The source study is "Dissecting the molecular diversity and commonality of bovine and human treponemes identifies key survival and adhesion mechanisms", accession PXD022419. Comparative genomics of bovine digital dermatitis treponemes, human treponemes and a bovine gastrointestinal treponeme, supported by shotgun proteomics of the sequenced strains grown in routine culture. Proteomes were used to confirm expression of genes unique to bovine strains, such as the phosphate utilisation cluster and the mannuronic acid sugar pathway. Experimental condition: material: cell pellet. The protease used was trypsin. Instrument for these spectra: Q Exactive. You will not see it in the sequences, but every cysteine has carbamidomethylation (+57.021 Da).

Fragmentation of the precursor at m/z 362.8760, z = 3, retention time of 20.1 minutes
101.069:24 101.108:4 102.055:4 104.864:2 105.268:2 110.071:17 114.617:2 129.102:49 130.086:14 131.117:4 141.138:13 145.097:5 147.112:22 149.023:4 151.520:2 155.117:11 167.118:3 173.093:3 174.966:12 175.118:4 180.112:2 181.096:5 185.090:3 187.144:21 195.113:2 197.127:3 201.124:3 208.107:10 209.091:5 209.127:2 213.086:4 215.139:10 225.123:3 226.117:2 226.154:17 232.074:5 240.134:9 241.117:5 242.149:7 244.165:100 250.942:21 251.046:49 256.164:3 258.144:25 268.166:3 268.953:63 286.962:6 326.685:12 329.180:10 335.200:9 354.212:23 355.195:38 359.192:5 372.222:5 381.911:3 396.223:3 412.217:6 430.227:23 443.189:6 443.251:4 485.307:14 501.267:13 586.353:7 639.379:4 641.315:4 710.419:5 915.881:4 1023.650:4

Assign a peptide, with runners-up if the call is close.
KETAATLQPK
Est. probability: 0.99
Alternative assignments: nothing close

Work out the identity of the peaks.
147.11 = y_1 +K, 244.17 = y_2 +P, 372.22 = y_3 +Q, 485.31 = y_4 +L, 586.35 = y_5 +T, 258.14 = b_2 +KE, 359.19 = b_3 +T, 430.23 = b_4 +A, 501.27 = b_5 +A, 129.10 = y_1-18, 130.09 = y_1-17, 226.15 = y_2-18, 354.21 = y_3-18, 355.20 = y_3-17, 639.38 = y_6-18, 710.42 = y_7-18, 240.13 = b_2-18, 241.12 = b_2-17, 412.22 = b_4-18, 101.11 = a_1, 101.07 = Imm-Q, 102.06 = Imm-E

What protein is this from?
Xaa-Pro aminopeptidase (HMPREF9195_01675, A0AA87NM14, Treponema medium), residues 374 to 383.

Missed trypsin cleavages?
The sequence shows 1: after K1.